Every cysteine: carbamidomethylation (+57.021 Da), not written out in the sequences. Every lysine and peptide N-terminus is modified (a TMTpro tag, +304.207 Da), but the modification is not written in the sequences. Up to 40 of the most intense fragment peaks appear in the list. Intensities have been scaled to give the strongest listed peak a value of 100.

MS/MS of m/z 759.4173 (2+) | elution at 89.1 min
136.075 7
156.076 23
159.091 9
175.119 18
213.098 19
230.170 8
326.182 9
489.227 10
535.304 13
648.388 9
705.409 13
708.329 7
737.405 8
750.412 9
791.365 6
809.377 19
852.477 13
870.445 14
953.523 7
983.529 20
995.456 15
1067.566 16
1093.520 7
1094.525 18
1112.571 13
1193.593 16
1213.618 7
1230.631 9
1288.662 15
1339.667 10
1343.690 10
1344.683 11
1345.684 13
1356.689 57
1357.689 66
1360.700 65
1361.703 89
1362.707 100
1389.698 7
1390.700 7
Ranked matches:
1. TELGFTNYIR (confidence 99%)
PTMs: only the fixed ones
Monoisotopic mass: 1516.8210 Da
Precursor error: -0.6 ppm
Cleavages seen: 9 of 9
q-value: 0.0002
Organism: Homo sapiens
Order not shown by the fragments: none
Matched peaks:
* 983.529 = y8
* 175.119 = y1
* 1067.566 = b7
* 870.445 = y7
* 1112.571 = y9
* 535.304 = b2
* 705.409 = b4
* 852.477 = b5
* 648.388 = b3
* 750.412 = precursor-H2O²⁺
* 1230.631 = b8
* 953.523 = b6
* 136.075 = immonium Y

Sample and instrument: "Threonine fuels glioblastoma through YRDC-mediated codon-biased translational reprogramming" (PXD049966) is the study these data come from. The sample comes from Homo sapiens. Recorded for this sample: strain: GSC456; material: glioblastoma stem cells; health: glioblastoma; fraction: 04. enzyme=trypsin. Tandem mass spectra were obtained on Orbitrap Fusion Lumos by means of HCD fragmentation.